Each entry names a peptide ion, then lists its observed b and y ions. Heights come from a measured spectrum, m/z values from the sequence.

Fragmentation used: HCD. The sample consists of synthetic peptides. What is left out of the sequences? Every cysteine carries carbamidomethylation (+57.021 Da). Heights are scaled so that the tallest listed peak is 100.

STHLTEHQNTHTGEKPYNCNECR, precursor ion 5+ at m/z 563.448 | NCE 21
189.087 67 b2
326.146 67 b3
335.150 67 y2
403.693 33 b7(2+)
429.534 67 b11(3+)
463.216 67 b12(3+)
509.882 67 y12(3+)
578.235 67 y4
620.763 100 y9(2+)
643.797 67 b11(2+)
669.951 100 y16(3+)
713.796 100 y11(2+)
738.266 67 y5
764.319 67 y12(2+)

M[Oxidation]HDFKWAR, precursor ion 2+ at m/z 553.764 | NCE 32
175.119 29 y1
246.156 11 y2
285.102 25 b2
354.203 2 y5(2+)
400.129 14 b3
411.716 3 y6(2+)
432.235 23 y3
480.246 56 y7(2+)
547.197 4 b4
560.330 23 y4
707.399 50 y5
822.426 100 y6
861.371 2 b6
959.485 15 y7

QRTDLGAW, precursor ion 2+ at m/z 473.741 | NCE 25
205.097 55 y1
276.134 11 y2
285.167 1 b2
333.156 1 y3
336.177 3 b6(2+)
371.696 3 b7(2+)
501.242 5 b4
614.326 8 b5
671.347 25 b6
742.384 100 b7

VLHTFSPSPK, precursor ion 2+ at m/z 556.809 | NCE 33
147.113 37 y1
213.160 8 b2
244.166 86 y2
331.198 7 y3
350.219 39 b3
428.250 28 y4
450.732 92 y8(2+)
507.274 6 y9(2+)
515.282 17 y5
662.351 40 y6
685.367 12 b6
763.398 100 y7
782.420 5 b7
869.452 8 b8
900.457 49 y8

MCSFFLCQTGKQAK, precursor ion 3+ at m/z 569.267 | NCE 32
147.113 38 y1
218.150 24 y2
292.078 55 b2
316.690 3 y6(2+)
346.208 17 y3
379.110 11 b3
460.735 42 y8(2+)
474.303 9 y4
517.277 43 y9(2+)
526.179 3 b4
531.325 42 y5
590.811 85 y10(2+)
632.373 57 y6
664.345 54 y11(2+)
673.247 7 b5
707.861 96 y12(2+)
760.431 32 y7
787.876 62 y13(2+)
920.462 100 y8
1033.546 54 y9
1180.614 30 y10
1327.683 6 y11

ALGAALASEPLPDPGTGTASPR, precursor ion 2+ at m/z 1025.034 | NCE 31
185.128 2 b2
242.150 4 b3
272.172 4 y2
313.187 9 b4
359.204 2 y3
384.224 19 b5
497.308 10 b6
528.259 2 y11(2+)
568.345 5 b7
588.310 2 y6
633.328 2 y13(2+)
655.377 1 b8
784.420 2 b9
843.432 100 y9
958.459 1 y10
1055.512 21 y11
1168.596 2 y12
1265.648 64 y13
1394.691 7 y14
1481.723 17 y15
1552.760 12 y16
1665.844 3 y17

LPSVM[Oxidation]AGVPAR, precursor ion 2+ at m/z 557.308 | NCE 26
175.119 2 y1
211.144 8 b2
298.176 5 b3
343.209 14 y3
359.189 4 y7(2+)
397.245 5 b4
408.723 2 y8(2+)
442.277 2 y4
452.239 2 y9(2+)
499.299 12 y5
500.766 100 y10(2+)
544.280 4 b5
570.336 14 y6
615.317 3 b6
717.371 17 y7
771.407 5 b8
816.440 5 y8
903.472 16 y9
1000.524 3 y10

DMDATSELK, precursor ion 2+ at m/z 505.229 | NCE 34
147.113 22 y1
247.075 33 b2
260.197 44 y2
362.102 18 b3
389.239 4 y3
476.271 21 y4
577.319 32 y5
648.356 39 y6
763.383 100 y7

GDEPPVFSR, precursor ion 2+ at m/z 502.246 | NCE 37
173.056 16 b2
175.119 15 y1
262.151 6 y2
302.098 2 b3
303.174 27 y5(2+)
351.700 31 y6(2+)
409.219 24 y3
508.288 18 y4
605.341 100 y5
702.393 56 y6
831.436 2 y7

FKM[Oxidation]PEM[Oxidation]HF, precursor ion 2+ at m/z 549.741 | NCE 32
166.086 5 y1
276.171 98 b2
303.145 33 y2
412.159 4 y6(2+)
423.206 30 b3
450.181 22 y3
467.202 7 b7(2+)
476.207 28 y7(2+)
579.223 6 y4
649.301 4 b5
676.276 100 y5
796.337 4 b6
823.311 49 y6
933.396 2 b7

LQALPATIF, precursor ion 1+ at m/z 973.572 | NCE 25
242.150 5 b2
313.187 30 b3
380.218 2 y3
426.271 16 b4
548.308 100 y5
594.361 5 b6
661.392 9 y6
695.409 19 b7
732.429 2 y7
808.493 19 b8

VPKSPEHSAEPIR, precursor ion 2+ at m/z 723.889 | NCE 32
175.119 9 y1
197.128 13 b2
325.223 17 b3
385.256 20 y3
405.217 7 y7(2+)
412.255 27 b4
514.298 4 y4
518.265 16 y9(2+)
561.781 25 y10(2+)
585.336 5 y5
625.828 20 y11(2+)
672.367 11 y6
674.354 100 y12(2+)
809.426 17 y7
938.469 5 y8
1035.522 95 y9
1062.521 5 b10
1122.554 52 y10
1250.649 24 y11
1347.702 5 y12

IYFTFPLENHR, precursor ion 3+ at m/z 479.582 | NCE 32
175.119 13 y1
277.155 16 b2
312.178 5 y2
334.677 3 y5(2+)
383.204 88 y6(2+)
424.223 1 b3
426.221 14 y3
456.738 25 y7(2+)
507.262 3 y8(2+)
555.263 24 y4
580.796 2 y9(2+)
668.347 20 y5
765.400 100 y6
912.469 17 y7
1013.516 11 y8

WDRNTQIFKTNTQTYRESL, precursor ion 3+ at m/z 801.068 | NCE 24
645.833 6 b10(2+)
768.389 6 y6
800.920 100 y13(2+)
896.447 3 y7
914.448 6 b7
997.495 3 y8
1061.516 6 b8
1111.538 6 y9
1212.585 6 y10